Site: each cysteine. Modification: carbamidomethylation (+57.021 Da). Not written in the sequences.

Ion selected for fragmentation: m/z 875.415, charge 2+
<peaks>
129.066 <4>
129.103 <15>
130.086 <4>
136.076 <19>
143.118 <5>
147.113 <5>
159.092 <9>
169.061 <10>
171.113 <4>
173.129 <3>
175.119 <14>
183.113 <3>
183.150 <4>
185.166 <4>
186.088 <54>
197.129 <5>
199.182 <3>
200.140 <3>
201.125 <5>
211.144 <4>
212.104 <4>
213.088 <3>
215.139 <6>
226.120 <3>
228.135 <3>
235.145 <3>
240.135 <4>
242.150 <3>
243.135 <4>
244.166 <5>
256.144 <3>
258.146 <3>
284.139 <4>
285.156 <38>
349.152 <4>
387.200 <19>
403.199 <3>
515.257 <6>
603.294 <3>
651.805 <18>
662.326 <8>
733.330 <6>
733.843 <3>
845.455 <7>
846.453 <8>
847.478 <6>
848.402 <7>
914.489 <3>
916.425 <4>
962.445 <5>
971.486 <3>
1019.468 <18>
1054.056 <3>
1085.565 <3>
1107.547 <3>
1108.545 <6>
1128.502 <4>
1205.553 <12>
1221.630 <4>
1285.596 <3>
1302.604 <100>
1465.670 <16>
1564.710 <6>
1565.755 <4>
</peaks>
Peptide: GQVYPWGNWFQPN(deam)R - very high, 99%
Formula: C83H108N22O21; Monoisotopic mass: 1748.8059 Da; Cleavages seen: 11 of 13; From protein: Inactive C-alpha-formylglycine-generating enzyme 2 (SUMF2, Q8NBJ7); Residues: 179-192; Protein's organism: Homo sapiens; Precursor neutral mass: 1748.815 Da
Fragment matches:
y1 175.119
y3 387.200
y4 515.257
y5 662.326
y6 848.402
y7 962.445
y8 1019.468
y9 1205.553
y10 1302.604
y10++ 651.805
y11 1465.670
y11++ 733.330
b2 186.088
b3 285.156
y10-NH3 1285.596
b2-NH3 169.061
int. QV-CO 200.140
int. PN(deam) 213.088
int. QP 226.120
int. QV 228.135
int. PW-CO 256.144
int. PW 284.139
Y immonium 136.076
W immonium 159.092

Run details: The material is from Homo sapiens. Experimental condition: material: lung tissue; clinical group: lung adenocarcinoma tumor; method: nanoLC-MS/MS, Q Exactive Plus, data-dependent, label-free. The proteins were cleaved with trypsin. Precursor fragmentation: HCD.